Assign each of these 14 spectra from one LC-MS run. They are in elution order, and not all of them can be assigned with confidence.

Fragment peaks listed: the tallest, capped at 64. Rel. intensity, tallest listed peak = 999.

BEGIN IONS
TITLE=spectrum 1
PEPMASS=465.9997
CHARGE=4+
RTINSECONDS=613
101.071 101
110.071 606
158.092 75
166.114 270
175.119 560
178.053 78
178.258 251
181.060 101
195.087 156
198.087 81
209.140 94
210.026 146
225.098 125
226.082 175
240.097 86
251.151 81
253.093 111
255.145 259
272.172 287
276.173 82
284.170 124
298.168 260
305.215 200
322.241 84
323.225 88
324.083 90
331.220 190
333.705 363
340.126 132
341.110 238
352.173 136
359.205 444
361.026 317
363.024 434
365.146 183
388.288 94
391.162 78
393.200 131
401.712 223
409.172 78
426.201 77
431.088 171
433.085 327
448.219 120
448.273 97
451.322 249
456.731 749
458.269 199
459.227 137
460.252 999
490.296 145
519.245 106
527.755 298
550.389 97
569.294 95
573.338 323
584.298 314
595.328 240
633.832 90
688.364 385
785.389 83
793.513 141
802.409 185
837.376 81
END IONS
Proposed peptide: (tmtpro)-H(ox)HVLHDQEVDRR (likely, 70%)
Fragment ions:
imm(Q): 101.07
imm(H): 110.07
y1-NH3: 158.09
y2++: 166.11
y1: 175.12
b2++: 298.17
tag ion: 305.22
y2: 331.22
y8+++: 352.17
y6-NH3++: 393.20
y6++: 401.71
b1: 458.27
y7++: 459.23
y8-NH3++: 519.25
y8++: 527.76
y9++: 584.30
b2: 595.33
y10++: 633.83
y6-NH3: 785.39

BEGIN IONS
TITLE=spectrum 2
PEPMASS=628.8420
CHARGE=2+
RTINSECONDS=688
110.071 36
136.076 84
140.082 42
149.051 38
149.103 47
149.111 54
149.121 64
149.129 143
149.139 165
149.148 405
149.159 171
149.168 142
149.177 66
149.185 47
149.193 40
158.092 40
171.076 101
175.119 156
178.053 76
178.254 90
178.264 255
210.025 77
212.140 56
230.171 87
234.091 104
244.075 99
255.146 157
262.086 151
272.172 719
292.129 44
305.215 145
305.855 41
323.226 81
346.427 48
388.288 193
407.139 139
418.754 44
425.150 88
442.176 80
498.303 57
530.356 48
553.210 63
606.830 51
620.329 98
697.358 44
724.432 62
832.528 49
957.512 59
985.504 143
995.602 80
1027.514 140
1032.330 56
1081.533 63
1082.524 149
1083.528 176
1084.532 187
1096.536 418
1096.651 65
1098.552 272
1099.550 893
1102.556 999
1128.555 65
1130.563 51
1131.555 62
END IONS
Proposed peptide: C(cam)TYQK(tmtpro)PR (near certain, 99%)
Fragment ions:
imm(Y): 136.08
y1-NH3: 158.09
y1: 175.12
a2: 234.09
b2-H2O: 244.08
y2-NH3: 255.15
b2: 262.09
y2: 272.17
tag ion: 305.22
b3-H2O: 407.14
b3: 425.15
y5++: 498.30
b4: 553.21
precursor-NH3++: 620.33
YQK(tmtpro) internal: 724.43
y4: 832.53
a5: 957.51
b5: 985.50
y5: 995.60
y6: 1096.65

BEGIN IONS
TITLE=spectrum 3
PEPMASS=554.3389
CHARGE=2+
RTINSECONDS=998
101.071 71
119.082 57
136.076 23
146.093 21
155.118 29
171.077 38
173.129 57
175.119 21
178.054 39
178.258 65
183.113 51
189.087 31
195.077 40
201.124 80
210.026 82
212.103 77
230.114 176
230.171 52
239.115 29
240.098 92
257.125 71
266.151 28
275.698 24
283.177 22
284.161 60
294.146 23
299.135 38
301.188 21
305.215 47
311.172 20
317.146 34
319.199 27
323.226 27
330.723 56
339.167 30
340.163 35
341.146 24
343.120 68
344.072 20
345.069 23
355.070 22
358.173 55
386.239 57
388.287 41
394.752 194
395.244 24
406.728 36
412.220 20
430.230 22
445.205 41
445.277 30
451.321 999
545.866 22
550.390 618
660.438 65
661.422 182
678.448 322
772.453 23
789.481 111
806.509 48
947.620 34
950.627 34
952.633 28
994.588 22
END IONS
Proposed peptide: ISTQQVK(tmtpro) (near certain, 99%)
Fragment ions:
imm(Q): 101.07
ST-H2O internal: 171.08
a2: 173.13
b2-H2O: 183.11
ST internal: 189.09
b2: 201.12
TQ-H2O internal: 212.10
TQ internal: 230.11
QQ internal: 257.13
b3-H2O: 284.16
STQ-H2O internal: 299.14
tag ion: 305.22
STQ internal: 317.15
TQQ-H2O internal: 340.16
TQQ internal: 358.17
y4-NH3++: 395.24
b4-H2O: 412.22
b4: 430.23
STQQ internal: 445.21
y5-H2O++: 445.28
y1: 451.32
y2: 550.39
y3-H2O: 660.44
y3-NH3: 661.42
y3: 678.45
y4-NH3: 789.48
y4: 806.51
y6: 994.59

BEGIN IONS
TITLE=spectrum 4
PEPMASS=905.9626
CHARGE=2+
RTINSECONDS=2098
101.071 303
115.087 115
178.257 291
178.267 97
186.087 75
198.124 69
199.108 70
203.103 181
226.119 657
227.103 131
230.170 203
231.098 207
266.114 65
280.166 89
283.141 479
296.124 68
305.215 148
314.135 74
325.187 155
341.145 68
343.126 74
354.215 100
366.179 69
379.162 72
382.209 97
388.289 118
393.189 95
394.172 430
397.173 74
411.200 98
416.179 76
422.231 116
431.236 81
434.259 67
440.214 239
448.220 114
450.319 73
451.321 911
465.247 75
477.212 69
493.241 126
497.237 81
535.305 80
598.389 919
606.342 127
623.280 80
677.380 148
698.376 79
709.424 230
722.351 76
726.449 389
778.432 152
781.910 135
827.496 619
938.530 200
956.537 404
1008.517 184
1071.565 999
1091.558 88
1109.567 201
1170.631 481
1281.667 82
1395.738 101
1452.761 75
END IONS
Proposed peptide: TEQGPQVDETQFK(tmtpro) (near certain, 99%)
Fragment ions:
imm(Q): 101.07
QG internal: 186.09
PQ-CO internal: 198.12
a2: 203.10
PQ internal: 226.12
b2: 231.10
QGP internal: 283.14
tag ion: 305.22
PQV internal: 325.19
b3-H2O: 341.15
GPQV internal: 382.21
QGPQ internal: 411.20
b4: 416.18
PQVD internal: 440.21
y1: 451.32
y2: 598.39
b6-H2O: 623.28
y9++: 698.38
y3-NH3: 709.42
b7-H2O: 722.35
y3: 726.45
y11-H2O++: 781.91
y4: 827.50
y5-H2O: 938.53
y5: 956.54
y6: 1071.57
y7: 1170.63
y8-NH3: 1281.67
y9: 1395.74
y10: 1452.76

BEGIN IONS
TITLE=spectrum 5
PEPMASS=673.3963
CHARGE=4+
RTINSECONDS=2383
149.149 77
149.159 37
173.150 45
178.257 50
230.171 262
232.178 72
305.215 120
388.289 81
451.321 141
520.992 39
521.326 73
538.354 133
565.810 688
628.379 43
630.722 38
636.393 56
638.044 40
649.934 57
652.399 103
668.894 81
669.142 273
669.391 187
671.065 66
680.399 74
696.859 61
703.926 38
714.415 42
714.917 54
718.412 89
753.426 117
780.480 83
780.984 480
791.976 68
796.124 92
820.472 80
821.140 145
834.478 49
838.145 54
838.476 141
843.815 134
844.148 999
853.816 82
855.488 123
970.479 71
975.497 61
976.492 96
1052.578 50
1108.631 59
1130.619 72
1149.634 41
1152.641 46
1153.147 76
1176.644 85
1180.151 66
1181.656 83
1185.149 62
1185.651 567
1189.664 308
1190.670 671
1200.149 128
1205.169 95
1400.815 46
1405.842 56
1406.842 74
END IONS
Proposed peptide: not identified

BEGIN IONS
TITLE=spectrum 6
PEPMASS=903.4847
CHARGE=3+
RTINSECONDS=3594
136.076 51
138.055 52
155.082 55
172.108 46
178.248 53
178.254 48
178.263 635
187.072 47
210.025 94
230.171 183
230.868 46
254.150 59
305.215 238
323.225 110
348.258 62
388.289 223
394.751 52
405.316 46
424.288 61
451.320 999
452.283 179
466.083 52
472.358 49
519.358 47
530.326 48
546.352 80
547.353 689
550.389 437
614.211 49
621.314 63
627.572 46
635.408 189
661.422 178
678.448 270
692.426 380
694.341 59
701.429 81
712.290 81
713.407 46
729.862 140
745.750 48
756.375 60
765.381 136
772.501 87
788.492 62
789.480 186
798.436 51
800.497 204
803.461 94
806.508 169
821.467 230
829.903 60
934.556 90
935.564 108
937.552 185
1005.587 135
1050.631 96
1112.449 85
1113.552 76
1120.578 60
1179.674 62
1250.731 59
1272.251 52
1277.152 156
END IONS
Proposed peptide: K(tmtpro)NPGVGNGDDEAAELMQQVK(tmtpro) (likely, 80%); else (tmtpro)-KNPGVGNGDDEAAELMQQVK(tmtpro) (long shot, 10%)
Fragment ions for the first candidate:
PG internal: 155.08
PGV internal: 254.15
tag ion: 305.22
a1: 405.32
y1: 451.32
a2: 519.36
b2-NH3: 530.33
b2: 547.35
y2: 550.39
b10-NH3++: 621.31
y3-NH3: 661.42
y3: 678.45
b11++: 694.34
b4: 701.43
b12++: 729.86
b13-H2O++: 756.38
b13++: 765.38
a5: 772.50
y4-H2O: 788.49
y4-NH3: 789.48
b5: 800.50
y4: 806.51
b14++: 829.90
y5: 937.55
y6: 1050.63
y7: 1179.67

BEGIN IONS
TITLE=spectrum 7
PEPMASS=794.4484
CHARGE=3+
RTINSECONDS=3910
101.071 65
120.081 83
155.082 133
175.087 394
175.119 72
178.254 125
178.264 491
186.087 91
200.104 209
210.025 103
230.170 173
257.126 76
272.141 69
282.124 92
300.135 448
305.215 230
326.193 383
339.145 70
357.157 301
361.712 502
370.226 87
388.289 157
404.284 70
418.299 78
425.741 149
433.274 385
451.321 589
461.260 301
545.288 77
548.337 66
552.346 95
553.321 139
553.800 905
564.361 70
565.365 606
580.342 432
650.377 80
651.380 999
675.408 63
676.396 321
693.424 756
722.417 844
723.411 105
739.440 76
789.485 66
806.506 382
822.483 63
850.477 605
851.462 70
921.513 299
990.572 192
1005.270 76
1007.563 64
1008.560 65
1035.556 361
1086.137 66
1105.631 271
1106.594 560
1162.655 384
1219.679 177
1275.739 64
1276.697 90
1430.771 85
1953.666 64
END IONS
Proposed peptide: (tmtpro)-QFAAQANAIGPW(ox)IQNK(tmtpro) (likely, 65%); else (tmtpro)-QFAAQANAIGP(ox)WIQNK(tmtpro) (long shot, 10%)
Fragment ions for the first candidate:
imm(Q): 101.07
imm(F): 120.08
GP internal: 155.08
AN internal: 186.09
AQ internal: 200.10
ANA internal: 257.13
PW(ox)-CO internal: 272.14
PW(ox) internal: 300.14
tag ion: 305.22
GPW(ox) internal: 357.16
b1: 433.27
y1: 451.32
y2-NH3: 548.34
a2: 552.35
y6++: 553.32
y2: 565.37
b2: 580.34
b3: 651.38
y3-H2O: 675.41
y3-NH3: 676.40
y3: 693.42
b4: 722.42
y4-NH3: 789.49
y4: 806.51
a5: 822.48
b5: 850.48
b6: 921.51
a7: 1007.56
a7 isotope: 1008.56
b7: 1035.56
y6: 1105.63
b8: 1106.59
y7: 1162.66
b9: 1219.68
y8: 1275.74
b10: 1276.70

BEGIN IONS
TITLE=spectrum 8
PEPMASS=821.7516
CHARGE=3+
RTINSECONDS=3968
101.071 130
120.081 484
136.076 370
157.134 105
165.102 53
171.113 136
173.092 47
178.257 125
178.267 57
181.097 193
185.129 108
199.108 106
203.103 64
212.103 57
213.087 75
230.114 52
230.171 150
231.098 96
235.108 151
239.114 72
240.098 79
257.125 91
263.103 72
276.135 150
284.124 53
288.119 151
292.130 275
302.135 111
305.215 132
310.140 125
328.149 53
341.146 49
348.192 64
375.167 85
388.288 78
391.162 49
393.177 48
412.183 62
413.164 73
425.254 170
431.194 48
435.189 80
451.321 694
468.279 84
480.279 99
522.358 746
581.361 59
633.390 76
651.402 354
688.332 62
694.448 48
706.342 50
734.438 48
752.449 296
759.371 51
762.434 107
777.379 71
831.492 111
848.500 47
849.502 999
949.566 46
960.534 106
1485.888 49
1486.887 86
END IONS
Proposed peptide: ALYQTEAFTADFQQPTEAK(tmtpro) (near certain, 99%)
Fragment ions:
imm(Q): 101.07
imm(F): 120.08
imm(Y): 136.08
a2: 157.13
PT-CO internal: 171.11
TA internal: 173.09
PT-H2O internal: 181.10
b2: 185.13
PT internal: 199.11
TE-CO internal: 203.10
QT-H2O internal: 212.10
TE-H2O internal: 213.09
QT internal: 230.11
TE internal: 231.10
DF-CO internal: 235.11
QQ internal: 257.13
DF internal: 263.10
FQ internal: 276.14
TEA-H2O internal: 284.12
TAD internal: 288.12
YQ internal: 292.13
TEA internal: 302.14
tag ion: 305.22
PTE-H2O internal: 310.14
PTE internal: 328.15
b3: 348.19
YQT-H2O internal: 375.17
DFQ internal: 391.16
YQT internal: 393.18
y5++: 425.25
FTAD internal: 435.19
y1: 451.32
y6-H2O++: 480.28
y2: 522.36
y3-H2O: 633.39
y3: 651.40
b6-H2O: 688.33
b6: 706.34
y4-H2O: 734.44
y4: 752.45
b7-H2O: 759.37
b7: 777.38
y5-H2O: 831.49
y5: 849.50
y6-NH3: 960.53

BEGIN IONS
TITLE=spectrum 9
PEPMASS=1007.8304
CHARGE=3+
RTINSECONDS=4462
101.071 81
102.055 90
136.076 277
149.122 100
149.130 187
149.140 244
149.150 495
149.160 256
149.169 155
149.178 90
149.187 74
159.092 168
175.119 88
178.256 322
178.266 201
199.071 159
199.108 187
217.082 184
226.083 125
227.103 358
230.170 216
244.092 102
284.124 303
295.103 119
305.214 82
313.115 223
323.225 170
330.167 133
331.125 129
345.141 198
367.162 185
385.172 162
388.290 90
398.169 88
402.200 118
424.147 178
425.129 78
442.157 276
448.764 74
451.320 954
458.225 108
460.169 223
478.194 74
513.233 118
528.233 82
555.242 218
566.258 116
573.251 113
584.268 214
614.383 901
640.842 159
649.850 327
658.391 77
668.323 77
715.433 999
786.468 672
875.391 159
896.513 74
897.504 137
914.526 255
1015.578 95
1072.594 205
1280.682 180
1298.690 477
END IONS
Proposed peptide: ENSEILSGSWSEQLYPEGTQATYK(tmtpro) (near certain, 99%)
Fragment ions:
imm(Q): 101.07
a1: 102.06
imm(Y): 136.08
imm(W): 159.09
SE-H2O internal: 199.07
PE-CO internal: 199.11
SE internal: 217.08
b2-H2O: 226.08
PE internal: 227.10
b2: 244.09
PEG internal: 284.12
tag ion: 305.21
b3-H2O: 313.12
SEI internal: 330.17
b3: 331.13
SEQ internal: 345.14
PEGT internal: 385.17
TQAT internal: 402.20
b4-H2O: 442.16
y5-H2O++: 448.76
y1: 451.32
SEQL internal: 458.23
b4: 460.17
PEGTQ internal: 513.23
b5-H2O: 555.24
b5: 573.25
PEGTQA internal: 584.27
y2: 614.38
y9-H2O++: 640.84
y9++: 649.85
b6-H2O: 668.32
y3: 715.43
y4: 786.47
y5-H2O: 896.51
y5-NH3: 897.50
y5: 914.53
y6: 1015.58
y7: 1072.59
y9-H2O: 1280.68
y9: 1298.69

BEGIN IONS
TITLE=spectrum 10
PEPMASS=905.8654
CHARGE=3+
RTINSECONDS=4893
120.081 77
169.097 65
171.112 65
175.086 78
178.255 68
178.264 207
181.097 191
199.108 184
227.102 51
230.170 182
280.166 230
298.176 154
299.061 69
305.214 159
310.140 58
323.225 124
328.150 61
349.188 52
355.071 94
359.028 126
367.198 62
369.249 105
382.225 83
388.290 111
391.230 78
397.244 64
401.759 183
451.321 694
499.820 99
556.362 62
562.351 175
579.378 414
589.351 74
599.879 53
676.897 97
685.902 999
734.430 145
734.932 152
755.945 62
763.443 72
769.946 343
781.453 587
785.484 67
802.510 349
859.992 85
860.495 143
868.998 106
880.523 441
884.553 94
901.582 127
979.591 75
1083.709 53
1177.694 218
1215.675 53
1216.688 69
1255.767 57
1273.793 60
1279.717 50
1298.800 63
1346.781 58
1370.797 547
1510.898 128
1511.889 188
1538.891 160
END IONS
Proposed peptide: (tmtpro)-LRLDVPISGDPAPTVVW(ox)QK(tmtpro) (very likely, 90%)
Fragment ions:
PA internal: 169.10
PT-CO internal: 171.11
PT-H2O internal: 181.10
PT internal: 199.11
PIS-H2O internal: 280.17
PIS internal: 298.18
tag ion: 305.21
PAPT internal: 367.20
y3++: 391.23
VPIS internal: 397.24
b4++: 401.76
y1: 451.32
b6++: 499.82
b7++: 556.36
y2-NH3: 562.35
y2: 579.38
y7++: 589.35
b8++: 599.88
b10-H2O++: 676.90
b10++: 685.90
b11++: 734.43
b11++ isotope: 734.93
y3-H2O: 763.44
b12++: 769.95
y3: 781.45
b4-NH3: 785.48
b4: 802.51
b14-H2O++: 859.99
b14-H2O++ isotope: 860.50
b14++: 869.00
y4: 880.52
b5-NH3: 884.55
b5: 901.58
y5: 979.59
y7: 1177.69
b9: 1255.77
b10: 1370.80
a12: 1510.90
b12: 1538.89

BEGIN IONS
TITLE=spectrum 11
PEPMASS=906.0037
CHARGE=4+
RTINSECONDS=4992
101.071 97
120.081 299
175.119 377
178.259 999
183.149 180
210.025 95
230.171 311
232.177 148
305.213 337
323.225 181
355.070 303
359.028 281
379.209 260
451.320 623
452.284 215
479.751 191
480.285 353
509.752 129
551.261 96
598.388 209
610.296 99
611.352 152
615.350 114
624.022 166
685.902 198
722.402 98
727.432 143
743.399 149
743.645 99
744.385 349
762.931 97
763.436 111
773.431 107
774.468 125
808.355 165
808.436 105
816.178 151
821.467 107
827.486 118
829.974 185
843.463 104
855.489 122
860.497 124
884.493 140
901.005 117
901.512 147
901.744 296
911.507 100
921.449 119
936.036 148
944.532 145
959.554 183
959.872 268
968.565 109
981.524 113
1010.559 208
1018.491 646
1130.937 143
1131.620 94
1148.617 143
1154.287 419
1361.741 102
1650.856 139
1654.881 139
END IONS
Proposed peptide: (tmtpro)-FYEPQK(tmtpro)GSIYLAGQNLQDVSLESLRR as its M+1 isotope (very likely, 90%)
Fragment ions:
imm(Q): 101.07
imm(F): 120.08
y1: 175.12
tag ion: 305.21
b1: 452.28
y8++: 480.29
b2: 615.35
b3: 744.39
b8++: 773.43
b9-NH3++: 821.47
b9++: 829.97
y7: 860.50
y21+++: 884.49
b10++: 911.51
y8: 959.55
y17++: 981.52

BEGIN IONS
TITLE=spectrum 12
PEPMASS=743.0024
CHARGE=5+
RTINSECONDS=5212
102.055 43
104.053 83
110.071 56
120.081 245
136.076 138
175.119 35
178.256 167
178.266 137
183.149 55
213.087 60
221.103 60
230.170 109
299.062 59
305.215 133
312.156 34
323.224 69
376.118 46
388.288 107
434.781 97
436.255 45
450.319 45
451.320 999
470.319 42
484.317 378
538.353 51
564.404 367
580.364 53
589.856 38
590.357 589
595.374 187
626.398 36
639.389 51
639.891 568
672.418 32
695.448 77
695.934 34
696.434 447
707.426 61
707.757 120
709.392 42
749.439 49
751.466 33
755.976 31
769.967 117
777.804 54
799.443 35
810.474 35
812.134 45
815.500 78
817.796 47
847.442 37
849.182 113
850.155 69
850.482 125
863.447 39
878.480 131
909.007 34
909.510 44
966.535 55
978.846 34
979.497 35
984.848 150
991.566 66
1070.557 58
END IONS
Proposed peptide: (tmtpro)-MK(tmtpro)VPDVLFYDNVQHM(ox)VVMEDMLK(tmtpro) as its M+1 isotope (likely, 75%); else (tmtpro)-MK(tmtpro)VPDVLFYDNVQH(ox)MVVMEDMLK(tmtpro) as its M+1 isotope (long shot, 10%); else (tmtpro)-MK(tmtpro)VPDVLFYDNVQHMVVM(ox)EDMLK(tmtpro) as its M+1 isotope (long shot, 10%)
Fragment ions for the first candidate:
imm(E): 102.06
imm(M): 104.05
imm(H): 110.07
imm(F): 120.08
imm(Y): 136.08
PD internal: 213.09
tag ion: 305.22
VPD internal: 312.16
MED internal: 376.12
b2++: 434.78
b1: 436.26
y1: 451.32
b3++: 484.32
y2: 564.40
b5++: 590.36
b6++: 639.89
y3: 695.45
b7++: 696.43
b8++: 769.97
y4: 810.47
b10++: 909.01
b10++ isotope: 909.51
y6: 1070.56

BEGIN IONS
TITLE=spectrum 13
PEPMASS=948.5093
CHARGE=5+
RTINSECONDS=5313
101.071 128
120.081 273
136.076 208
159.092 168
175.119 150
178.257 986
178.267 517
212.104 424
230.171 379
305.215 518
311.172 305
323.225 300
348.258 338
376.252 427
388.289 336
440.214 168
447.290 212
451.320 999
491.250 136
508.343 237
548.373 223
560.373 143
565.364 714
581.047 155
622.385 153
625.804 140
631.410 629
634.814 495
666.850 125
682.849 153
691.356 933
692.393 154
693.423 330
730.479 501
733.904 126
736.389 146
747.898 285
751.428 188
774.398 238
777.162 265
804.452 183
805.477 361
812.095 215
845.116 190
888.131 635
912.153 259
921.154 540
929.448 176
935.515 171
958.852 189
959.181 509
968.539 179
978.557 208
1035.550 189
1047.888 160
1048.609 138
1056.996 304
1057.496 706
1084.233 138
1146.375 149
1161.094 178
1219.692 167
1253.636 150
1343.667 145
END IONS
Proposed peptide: (tmtpro)-AGSTALYWAC(cam)HGGHK(tmtpro)DIVEVLFTQPNVELNQQNK(tmtpro) as its M+1 isotope (very likely, 85%)
Fragment ions:
imm(Q): 101.07
imm(F): 120.08
imm(Y): 136.08
imm(W): 159.09
tag ion: 305.22
PNV internal: 311.17
a1: 348.26
b1: 376.25
PNVE internal: 440.21
y1: 451.32
y2: 565.36
b5: 692.39
y3: 693.42
b16+++: 774.40
y4-NH3: 804.45
b6: 805.48
b17+++: 812.10
b18+++: 845.12
b19+++: 888.13
b20+++: 921.15
b21+++: 958.85
b21+++ isotope: 959.18
b7: 968.54
y6: 1048.61
b24+++: 1084.23
b16++: 1161.09

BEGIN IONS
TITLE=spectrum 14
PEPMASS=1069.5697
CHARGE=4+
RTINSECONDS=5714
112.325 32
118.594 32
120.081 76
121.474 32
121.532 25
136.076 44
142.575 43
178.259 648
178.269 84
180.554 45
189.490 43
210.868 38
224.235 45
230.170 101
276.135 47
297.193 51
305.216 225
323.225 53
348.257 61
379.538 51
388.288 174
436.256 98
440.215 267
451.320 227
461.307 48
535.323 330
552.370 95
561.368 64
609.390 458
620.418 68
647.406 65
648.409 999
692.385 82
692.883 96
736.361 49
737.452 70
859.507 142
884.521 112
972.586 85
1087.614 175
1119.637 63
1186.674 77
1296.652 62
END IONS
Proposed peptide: (tmtpro)-MVIPGGIDVNTYLQK(tmtpro)PSQGM(ox)TSADDFFQGTK(tmtpro) as its M+1 isotope (likely, 80%); else (tmtpro)-MVIPGGIDVNTYLQK(tmtpro)P(ox)SQGMTSADDFFQGTK(tmtpro) as its M+1 isotope (long shot, 10%)
Fragment ions for the first candidate:
imm(F): 120.08
imm(Y): 136.08
FQ internal: 276.14
tag ion: 305.22
b1: 436.26
PGGID internal: 440.22
y1: 451.32
b2: 535.32
y2: 552.37
QK(tmtpro) internal: 561.37
y3: 609.39
a3: 620.42
b3: 648.41
y4: 737.45
b6: 859.51
y5: 884.52
b7: 972.59
b8: 1087.61
b15++: 1119.64
b9: 1186.67

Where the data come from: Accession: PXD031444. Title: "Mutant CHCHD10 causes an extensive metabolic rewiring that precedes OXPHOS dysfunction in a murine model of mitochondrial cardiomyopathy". The material is from Mus musculus. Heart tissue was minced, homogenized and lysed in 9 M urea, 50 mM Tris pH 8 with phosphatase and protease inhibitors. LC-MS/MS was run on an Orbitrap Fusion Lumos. Conditions of this sample: material: heart. Peptides were generated by digestion with trypsin. Peptides were fragmented with HCD and the spectra were recorded on Orbitrap Fusion Lumos.